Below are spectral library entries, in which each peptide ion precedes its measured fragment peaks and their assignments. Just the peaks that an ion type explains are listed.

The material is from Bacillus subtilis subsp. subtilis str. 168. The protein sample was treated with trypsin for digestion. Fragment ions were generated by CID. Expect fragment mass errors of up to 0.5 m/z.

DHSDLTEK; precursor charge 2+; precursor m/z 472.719
253.04:18.8 (b2)
340.10:2.3 (b3)
415.33:14.1 (y7²⁺)
437.22:5.0 (b4-H2O)
455.29:29.9 (b4)
456.26:6.4 (b4 iso1)
463.80:100.0 (parent-H2O²⁺)
490.34:4.7 (y4)
605.40:2.9 (y5)
692.37:23.6 (y6)
693.42:6.2 (y6 iso1)
780.44:3.7 (b7-H2O)
798.43:2.1 (b7)
Assignment confidence: confident

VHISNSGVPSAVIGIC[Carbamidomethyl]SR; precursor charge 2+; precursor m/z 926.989
350.18:8.6 (b3)
422.18:6.2 (y3)
574.28:5.6 (y5-H2O)
592.30:14.6 (y5)
638.49:5.0 (b6)
705.38:11.4 (y6)
766.53:6.7 (a8)
776.41:5.7 (b8-H2O)
777.46:10.6 (b8-NH3)
794.46:65.7 (b8)
795.45:19.6 (b8 iso1)
804.50:5.4 (y7)
809.21:3.7 (y16²⁺)
877.72:6.8 (y17²⁺)
891.53:6.4 (b9)
918.32:28.4 (parent-H2O²⁺)
1059.61:100.0 (y10)
1060.62:41.7 (y10 iso1)
1148.64:8.6 (b12)
1215.74:8.1 (y12)
1216.81:5.9 (y12 iso1)
1261.81:16.8 (b13)
1302.66:7.1 (y13)
1303.82:4.4 (y13 iso1)
1416.90:6.5 (y14)
1503.91:14.1 (y15)
1504.89:8.9 (y15 iso1)
1617.01:11.3 (y16)
1617.88:7.7 (y16 iso1)
Assignment confidence: confident

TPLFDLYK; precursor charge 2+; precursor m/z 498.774
171.10:3.1 (a2)
199.06:9.0 (b2)
294.24:2.1 (b3-H2O)
310.19:3.9 (y2)
312.30:10.5 (b3)
399.72:11.0 (y6²⁺)
423.29:11.5 (y3)
448.30:100.0 (y7²⁺)
459.21:3.1 (b4)
489.78:30.1 (parent-H2O²⁺)
538.36:14.0 (y4)
574.32:11.3 (b5)
685.41:44.2 (y5)
686.42:3.5 (y5 iso1)
798.50:61.7 (y6)
799.57:3.7 (y6 iso1)
832.49:3.5 (b7-H2O)
850.47:5.3 (b7)
895.53:9.3 (y7)
Assignment confidence: confident

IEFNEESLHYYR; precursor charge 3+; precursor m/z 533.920
215.15:5.8 (a2)
243.15:8.6 (b2)
541.33:3.2 (b9-H2O²⁺)
606.06:7.6 (y9²⁺)
679.63:100.0 (y10²⁺)
734.74:5.5 (y11-H2O²⁺)
744.15:19.5 (y11²⁺)
Assignment confidence: confident